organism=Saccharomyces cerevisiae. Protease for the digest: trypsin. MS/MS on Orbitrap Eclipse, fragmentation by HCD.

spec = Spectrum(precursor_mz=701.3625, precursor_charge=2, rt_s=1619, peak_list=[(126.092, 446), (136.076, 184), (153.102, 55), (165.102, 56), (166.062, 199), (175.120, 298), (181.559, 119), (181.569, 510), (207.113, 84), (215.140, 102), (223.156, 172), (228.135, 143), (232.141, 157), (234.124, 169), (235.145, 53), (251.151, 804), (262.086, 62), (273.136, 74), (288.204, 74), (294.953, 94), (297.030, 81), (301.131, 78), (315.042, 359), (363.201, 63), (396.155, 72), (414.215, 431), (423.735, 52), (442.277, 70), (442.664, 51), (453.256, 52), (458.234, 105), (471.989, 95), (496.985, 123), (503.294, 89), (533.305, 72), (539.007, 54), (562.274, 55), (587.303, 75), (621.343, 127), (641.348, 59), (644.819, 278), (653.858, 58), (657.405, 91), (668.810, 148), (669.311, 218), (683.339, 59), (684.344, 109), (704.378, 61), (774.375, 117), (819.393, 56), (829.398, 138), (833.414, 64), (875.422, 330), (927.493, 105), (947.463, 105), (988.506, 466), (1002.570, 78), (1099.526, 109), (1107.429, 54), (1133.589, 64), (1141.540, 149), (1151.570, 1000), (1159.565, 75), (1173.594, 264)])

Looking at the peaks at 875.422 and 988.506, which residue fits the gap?
For a gap of 113.084, the match is leucine or isoleucine (L/I), with residue mass 113.084.

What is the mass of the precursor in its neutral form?
Mass (neutral) 1400.710 Da, computed as (m/z − 1.00728) × 2.

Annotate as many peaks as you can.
{"126.092": "imm. K(ac)-NH3", "136.076": "imm. Y", "175.120": "y1", "215.140": "LT internal", "223.156": "a2", "232.141": "y2", "251.151": "b2", "273.136": "HY-CO internal", "301.131": "HY internal", "414.215": "b3", "644.819": "y10^2", "774.375": "y6", "875.422": "y7", "927.493": "b7", "988.506": "y8", "1151.570": "y9"}

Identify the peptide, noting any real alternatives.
{"LHYLTEK(+42.01)QDGR": 0.99}

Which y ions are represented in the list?
y1, y2, y6, y7, y8, y9 and y10.

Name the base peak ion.
m/z 1151.570: y9, the last 9 residues (YLTEKQDGR), charge 1+.